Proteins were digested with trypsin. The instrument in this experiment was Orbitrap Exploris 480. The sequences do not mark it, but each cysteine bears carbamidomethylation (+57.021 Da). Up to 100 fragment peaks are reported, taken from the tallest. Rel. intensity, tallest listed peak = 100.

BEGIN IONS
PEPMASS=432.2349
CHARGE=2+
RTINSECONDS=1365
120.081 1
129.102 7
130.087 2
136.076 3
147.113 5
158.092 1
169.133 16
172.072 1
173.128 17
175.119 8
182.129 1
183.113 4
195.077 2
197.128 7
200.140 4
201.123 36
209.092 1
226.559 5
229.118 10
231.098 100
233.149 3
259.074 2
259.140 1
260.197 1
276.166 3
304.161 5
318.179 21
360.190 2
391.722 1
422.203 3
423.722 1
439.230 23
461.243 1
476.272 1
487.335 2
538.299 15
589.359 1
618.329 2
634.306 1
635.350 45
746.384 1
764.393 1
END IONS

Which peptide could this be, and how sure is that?
VEPVYTR
Conf.: 99%

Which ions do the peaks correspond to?
175.119 → y1
276.166 → y2
439.230 → y3
538.299 → y4
635.350 → y5
318.179 → y5²⁺
764.393 → y6
229.118 → b2
158.092 → y1-NH3
259.140 → y2-NH3
422.203 → y3-NH3
618.329 → y5-NH3
746.384 → y6-H2O
201.123 → a2
423.722 → prec-NH3²⁺
169.133 → internal PV-CO
197.128 → internal PV
360.190 → internal PVY
136.076 → immonium Y